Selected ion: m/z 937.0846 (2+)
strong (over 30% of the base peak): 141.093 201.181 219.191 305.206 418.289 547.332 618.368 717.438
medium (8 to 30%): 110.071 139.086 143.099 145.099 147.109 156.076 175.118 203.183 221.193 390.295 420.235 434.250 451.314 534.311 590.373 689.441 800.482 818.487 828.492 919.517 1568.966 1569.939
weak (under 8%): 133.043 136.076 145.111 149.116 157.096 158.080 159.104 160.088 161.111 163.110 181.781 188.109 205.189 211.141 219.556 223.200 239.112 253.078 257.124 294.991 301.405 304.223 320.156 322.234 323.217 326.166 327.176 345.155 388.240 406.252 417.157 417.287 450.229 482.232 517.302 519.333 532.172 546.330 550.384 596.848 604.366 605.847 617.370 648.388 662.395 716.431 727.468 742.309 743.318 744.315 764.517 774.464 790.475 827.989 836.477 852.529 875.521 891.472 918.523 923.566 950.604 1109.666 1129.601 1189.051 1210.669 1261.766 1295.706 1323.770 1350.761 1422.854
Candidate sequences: {"[iTRAQ8plex]-DK[iTRAQ8plex]AWTIVK[iTRAQ8plex]": "probable, 90%"}
PTMs: an iTRAQ 8-plex tag on the N-terminus, an iTRAQ 8-plex tag on K2 and an iTRAQ 8-plex tag on K8
Molecular formula: C66[13C]21H145N20[15N]3O21
Calculated monoisotopic mass: 1872.1601 Da
Mass error: -2.9 ppm
Intensity explained: 9%
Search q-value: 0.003
Protein: Putative malate dehydrogenase, cytoplasmic isoform X2 (C7M84_016800, A0A423SLW8)
Species: Penaeus vannamei
Fragment matches: 420.24 (b1), 451.31 (y1), 546.33 (b4-H2O^2), 550.38 (y2), 596.85 (b5-H2O^2), 605.85 (b5^2), 662.40 (b6^2), 727.47 (y7^2), 764.52 (y4), 852.53 (b2), 923.57 (b3), 950.60 (y5), 1109.67 (b4), 1323.77 (b6), 1422.85 (b7)

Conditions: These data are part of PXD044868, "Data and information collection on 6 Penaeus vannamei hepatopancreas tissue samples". Taxonomy: Penaeus vannamei. Experimental condition: material: hepatopancreas; treatment: white spot syndrome virus infection; time: 12 h post infection. Proteins were cut into peptides with trypsin. The data come from Q Exactive HF.